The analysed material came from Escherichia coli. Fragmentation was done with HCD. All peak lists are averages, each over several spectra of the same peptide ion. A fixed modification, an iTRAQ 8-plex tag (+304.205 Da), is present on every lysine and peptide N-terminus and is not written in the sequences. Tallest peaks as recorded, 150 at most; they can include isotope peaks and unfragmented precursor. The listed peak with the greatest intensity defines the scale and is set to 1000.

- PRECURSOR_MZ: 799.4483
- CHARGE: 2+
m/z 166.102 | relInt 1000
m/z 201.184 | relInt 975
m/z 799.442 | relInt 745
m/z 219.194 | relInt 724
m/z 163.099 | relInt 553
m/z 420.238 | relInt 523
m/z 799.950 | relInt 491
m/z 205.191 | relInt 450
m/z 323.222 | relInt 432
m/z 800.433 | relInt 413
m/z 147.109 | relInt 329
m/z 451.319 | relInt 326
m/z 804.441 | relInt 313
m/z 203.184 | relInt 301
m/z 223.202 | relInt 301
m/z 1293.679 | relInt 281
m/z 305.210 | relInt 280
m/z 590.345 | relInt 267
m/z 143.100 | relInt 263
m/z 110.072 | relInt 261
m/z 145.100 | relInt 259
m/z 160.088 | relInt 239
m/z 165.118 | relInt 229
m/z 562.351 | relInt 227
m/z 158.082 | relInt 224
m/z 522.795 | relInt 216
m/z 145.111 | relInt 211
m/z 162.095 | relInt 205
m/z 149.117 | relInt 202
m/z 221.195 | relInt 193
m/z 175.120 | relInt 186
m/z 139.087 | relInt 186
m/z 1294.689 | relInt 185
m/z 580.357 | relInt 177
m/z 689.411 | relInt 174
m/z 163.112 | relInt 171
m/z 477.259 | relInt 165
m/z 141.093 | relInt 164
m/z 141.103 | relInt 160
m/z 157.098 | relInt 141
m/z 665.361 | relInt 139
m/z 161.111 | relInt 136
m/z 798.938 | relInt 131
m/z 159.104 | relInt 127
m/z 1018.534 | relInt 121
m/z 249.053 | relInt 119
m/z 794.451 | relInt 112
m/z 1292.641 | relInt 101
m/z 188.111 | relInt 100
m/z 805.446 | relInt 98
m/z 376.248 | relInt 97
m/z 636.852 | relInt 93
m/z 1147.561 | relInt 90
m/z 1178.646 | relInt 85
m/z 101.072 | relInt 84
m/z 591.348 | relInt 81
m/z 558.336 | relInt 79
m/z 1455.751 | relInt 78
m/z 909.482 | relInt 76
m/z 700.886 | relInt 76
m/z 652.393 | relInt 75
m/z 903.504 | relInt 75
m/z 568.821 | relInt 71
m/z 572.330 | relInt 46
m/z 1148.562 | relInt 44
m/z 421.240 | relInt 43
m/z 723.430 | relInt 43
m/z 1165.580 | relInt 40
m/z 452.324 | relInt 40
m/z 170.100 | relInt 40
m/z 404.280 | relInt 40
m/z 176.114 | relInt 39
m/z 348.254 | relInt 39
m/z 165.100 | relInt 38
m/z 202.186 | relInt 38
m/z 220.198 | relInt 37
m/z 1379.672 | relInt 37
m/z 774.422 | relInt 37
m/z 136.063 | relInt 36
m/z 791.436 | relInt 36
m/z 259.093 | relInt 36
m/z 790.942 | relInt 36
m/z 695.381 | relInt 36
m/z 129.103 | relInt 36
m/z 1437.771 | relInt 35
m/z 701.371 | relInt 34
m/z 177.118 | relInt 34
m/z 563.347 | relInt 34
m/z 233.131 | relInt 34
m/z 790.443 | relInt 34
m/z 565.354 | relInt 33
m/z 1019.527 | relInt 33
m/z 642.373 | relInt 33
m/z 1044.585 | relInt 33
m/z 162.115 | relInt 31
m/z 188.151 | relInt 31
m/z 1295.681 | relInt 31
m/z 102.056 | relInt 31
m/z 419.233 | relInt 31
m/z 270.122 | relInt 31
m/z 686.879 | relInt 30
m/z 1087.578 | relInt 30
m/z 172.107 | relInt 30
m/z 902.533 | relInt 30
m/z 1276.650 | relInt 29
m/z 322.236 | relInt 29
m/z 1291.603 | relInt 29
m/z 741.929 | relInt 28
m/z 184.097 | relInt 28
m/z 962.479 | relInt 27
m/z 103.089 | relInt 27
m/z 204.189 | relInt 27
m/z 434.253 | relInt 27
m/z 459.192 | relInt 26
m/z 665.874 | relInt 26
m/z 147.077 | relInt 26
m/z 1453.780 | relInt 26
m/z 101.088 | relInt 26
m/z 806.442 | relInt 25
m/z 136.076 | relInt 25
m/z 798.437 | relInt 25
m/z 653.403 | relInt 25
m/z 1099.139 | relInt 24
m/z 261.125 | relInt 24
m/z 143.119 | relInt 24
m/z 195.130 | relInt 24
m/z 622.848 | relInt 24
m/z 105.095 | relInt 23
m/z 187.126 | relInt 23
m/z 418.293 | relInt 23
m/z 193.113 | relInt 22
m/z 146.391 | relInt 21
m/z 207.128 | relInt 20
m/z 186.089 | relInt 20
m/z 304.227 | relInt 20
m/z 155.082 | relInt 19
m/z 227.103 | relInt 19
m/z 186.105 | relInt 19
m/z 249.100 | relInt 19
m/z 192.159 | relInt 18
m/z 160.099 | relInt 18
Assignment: DGLVDVDEK
Confidence in the match: 0.99
Other contenders: -
Mods: only the fixed ones; Chemical formula: C55[13C]14H116N16[15N]2O24; Cleavages seen: 8 of 8; Protein: Oxygen-independent coproporphyrinogen III oxidase (hemN, P32131)
Peak annotations:
prec++ 799.442
b1 420.238
prec++ 13C 799.950
y1 451.319
b5 804.441
intact tag 305.210
b3 590.345
a3 562.351
y2 580.357
b4 689.411
b2 477.259
b7 1018.534
y4 794.451
b5 13C 805.446
b8 1147.561
y8 1178.646
b3 13C 591.348
y5 909.482
b6 903.504
b3-H2O 572.330
b8 13C 1148.562
b1 13C 421.240
y1 13C 452.324
prec-NH3++ 13C 791.436
prec-NH3++ 790.942
y3 695.381
a3 13C 563.347
prec-H2O++ 790.443
b7 13C 1019.527
imm. E 102.056
b5 13C2 806.442